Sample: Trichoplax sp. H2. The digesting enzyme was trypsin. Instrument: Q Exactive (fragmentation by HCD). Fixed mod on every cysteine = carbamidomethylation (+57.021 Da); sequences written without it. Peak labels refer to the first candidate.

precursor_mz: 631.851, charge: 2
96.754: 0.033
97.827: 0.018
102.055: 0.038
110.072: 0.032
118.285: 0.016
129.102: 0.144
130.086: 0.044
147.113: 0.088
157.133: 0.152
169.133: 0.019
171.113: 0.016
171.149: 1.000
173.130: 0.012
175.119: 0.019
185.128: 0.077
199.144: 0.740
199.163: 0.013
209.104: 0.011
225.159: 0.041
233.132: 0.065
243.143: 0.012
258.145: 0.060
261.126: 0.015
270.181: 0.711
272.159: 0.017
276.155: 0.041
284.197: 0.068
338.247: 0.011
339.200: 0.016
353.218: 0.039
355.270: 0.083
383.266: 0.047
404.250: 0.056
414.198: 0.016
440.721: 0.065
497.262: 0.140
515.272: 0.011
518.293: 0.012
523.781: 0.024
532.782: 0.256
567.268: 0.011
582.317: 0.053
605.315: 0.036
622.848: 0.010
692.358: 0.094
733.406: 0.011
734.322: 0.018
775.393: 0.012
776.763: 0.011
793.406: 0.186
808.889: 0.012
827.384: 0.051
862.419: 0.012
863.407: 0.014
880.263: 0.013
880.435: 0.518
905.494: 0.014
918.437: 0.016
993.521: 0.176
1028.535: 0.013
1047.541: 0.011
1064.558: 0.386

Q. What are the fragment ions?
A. [(147.11, "y1 +K"), (276.16, "y2 +E"), (404.25, "y3 +K"), (518.29, "y4 +N"), (692.36, "y6 +SS"), (793.41, "y7 +T"), (880.44, "y8 +S"), (440.72, "y8^2+"), (993.52, "y9 +L"), (497.26, "y9^2+"), (1064.56, "y10 +A"), (532.78, "y10^2+"), (582.32, "y11^2+ +V"), (199.14, "b2 +VV"), (270.18, "b3 +A"), (383.27, "b4 +L"), (129.10, "y1-H2O"), (130.09, "y1-NH3"), (258.15, "y2-H2O"), (775.39, "y7-H2O"), (862.42, "y8-H2O"), (863.41, "y8-NH3"), (523.78, "y10-H2O^2+"), (171.15, "a2"), (355.27, "a4"), (622.85, "prec-H2O^2+"), (157.13, "internal AL-CO"), (171.11, "internal VA"), (185.13, "internal AL"), (243.14, "internal NK"), (272.16, "internal ALS"), (284.20, "internal VAL"), (102.06, "imm E")]

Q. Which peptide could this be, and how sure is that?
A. VVALSTSSNKEK (99%)

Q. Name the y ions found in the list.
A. y1, y2, y3, y4, y6, y7, y8, y9, y10 and y11.

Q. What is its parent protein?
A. Enoyl reductase (ER) domain-containing protein (TRIADDRAFT_30775, B3S892, Trichoplax adhaerens), residues 188 to 199; it is shared, with other genes numbering 4.